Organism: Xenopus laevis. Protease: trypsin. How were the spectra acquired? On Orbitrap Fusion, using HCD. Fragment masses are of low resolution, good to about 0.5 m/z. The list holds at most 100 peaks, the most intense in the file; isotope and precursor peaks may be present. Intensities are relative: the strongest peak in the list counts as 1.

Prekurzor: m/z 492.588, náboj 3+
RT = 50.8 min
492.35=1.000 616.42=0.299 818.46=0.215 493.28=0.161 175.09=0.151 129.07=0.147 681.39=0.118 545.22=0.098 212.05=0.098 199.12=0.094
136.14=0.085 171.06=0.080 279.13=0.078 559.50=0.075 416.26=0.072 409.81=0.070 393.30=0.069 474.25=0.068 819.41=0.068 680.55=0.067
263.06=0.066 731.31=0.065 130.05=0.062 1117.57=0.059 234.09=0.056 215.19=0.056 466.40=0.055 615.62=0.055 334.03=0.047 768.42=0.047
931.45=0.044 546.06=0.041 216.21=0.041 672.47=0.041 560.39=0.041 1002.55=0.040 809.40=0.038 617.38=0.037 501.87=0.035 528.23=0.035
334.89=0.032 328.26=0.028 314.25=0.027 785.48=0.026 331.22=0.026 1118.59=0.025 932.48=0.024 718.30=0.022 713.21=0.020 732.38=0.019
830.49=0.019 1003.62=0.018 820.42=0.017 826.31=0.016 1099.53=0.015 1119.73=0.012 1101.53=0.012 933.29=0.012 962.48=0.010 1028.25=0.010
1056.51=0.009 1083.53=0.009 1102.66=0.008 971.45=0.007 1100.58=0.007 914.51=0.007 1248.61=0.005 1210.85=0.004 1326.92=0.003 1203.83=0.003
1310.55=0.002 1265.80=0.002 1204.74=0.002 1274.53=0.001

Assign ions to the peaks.
mz,ion
175.09,y1
416.26,y3
616.42,y5
731.31,y6
818.46,y7
409.81,y7²⁺
1002.55,y9
501.87,y9²⁺
1117.57,y10
559.50,y10²⁺
212.05,b2
474.25,b4
1099.53,y10-H2O
331.22,a3
545.22,b5 or y4
617.38,y5 M+1
732.38,y6 M+1
819.41,y7 M+1
1003.62,y9 M+1
1100.58,y10-H2O M+1
1118.59,y10 M+1

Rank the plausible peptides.
1. PNFDALSDAEKLR: high, 98%

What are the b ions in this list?
b2 and b4.

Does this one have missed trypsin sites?
1, after K11.